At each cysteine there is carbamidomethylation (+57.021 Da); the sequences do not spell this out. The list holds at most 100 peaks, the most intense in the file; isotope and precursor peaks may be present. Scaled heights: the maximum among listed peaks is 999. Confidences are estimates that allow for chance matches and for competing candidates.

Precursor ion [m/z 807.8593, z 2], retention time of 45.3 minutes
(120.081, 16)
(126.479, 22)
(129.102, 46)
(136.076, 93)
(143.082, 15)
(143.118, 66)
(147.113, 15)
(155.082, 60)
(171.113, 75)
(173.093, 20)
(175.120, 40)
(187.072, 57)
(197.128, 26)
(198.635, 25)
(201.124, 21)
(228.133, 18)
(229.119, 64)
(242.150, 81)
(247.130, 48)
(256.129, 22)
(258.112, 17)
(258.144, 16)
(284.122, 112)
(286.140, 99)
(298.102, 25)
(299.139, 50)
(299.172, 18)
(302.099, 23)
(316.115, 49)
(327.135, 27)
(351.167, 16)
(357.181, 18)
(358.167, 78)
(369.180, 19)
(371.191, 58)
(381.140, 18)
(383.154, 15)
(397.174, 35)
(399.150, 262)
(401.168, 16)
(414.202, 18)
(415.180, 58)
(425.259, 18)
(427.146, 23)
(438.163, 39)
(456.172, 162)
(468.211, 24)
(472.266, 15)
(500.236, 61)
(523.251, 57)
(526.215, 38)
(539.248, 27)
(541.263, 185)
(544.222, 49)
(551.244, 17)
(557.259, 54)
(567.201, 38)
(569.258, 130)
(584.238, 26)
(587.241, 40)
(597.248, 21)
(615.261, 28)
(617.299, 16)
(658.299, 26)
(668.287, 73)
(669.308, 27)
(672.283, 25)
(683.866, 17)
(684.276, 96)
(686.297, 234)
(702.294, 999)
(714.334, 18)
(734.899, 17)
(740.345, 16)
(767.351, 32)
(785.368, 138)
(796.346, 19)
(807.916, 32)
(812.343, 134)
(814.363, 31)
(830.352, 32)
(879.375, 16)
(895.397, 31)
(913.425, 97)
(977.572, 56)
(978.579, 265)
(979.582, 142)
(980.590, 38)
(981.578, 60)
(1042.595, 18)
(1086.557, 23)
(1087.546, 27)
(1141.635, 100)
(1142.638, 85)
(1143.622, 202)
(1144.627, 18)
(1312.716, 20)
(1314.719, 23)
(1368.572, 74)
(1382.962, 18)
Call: AAVEEGEVQPGEDGLD
ID confidence: 0.99
Modifications: none
Chemical formula: C66H103N17O30
Bonds covered: 9 of 15
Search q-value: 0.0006
Source protein: Isochorismatase-like domain-containing protein (SMACR_06694, A0A8S8ZKN8)
Protein positions: 256-271
Order not shown by the fragments: P10-G14, L15-D16
Peak assignments: 143.082 b2, 143.118 int(AV-CO), 155.082 int(PG), 171.113 int(AV), 187.072 int(EG), 228.133 int(VQ), 229.119 y2-H2O, 242.150 b3, 247.130 y2, 284.122 int(PGE), 286.140 y3-H2O, 298.102 int(EEG-H2O), 302.099 int(GED), 316.115 int(EEG), 371.191 b4, 399.150 int(PGED), 401.168 y4-H2O, 415.180 int(VEEG), 456.172 int(PGEDG), 500.236 b5, 539.248 b6-H2O, 557.259 b6, 569.258 int(PGEDGL), 668.287 b7-H2O, 684.276 y7-H2O, 686.297 b7, 702.294 y7, 767.351 b8-H2O, 785.368 b8, 812.343 y8-H2O, 830.352 y8, 913.425 b9

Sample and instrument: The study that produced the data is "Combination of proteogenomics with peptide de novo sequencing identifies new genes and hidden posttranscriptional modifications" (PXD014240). This one is from Sordaria macrospora. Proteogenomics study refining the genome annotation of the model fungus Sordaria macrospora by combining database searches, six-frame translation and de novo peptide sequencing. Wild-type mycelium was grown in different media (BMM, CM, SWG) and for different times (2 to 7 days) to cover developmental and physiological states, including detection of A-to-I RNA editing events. Conditions of this sample: strain: R19027 (wild type); genotype: wild type; genome: PRJNA391581; material: mycelium; time: 7 days; medium: BMM liquid medium; method: trypsin digestion, pH 8. Peptides were generated by digestion with trypsin.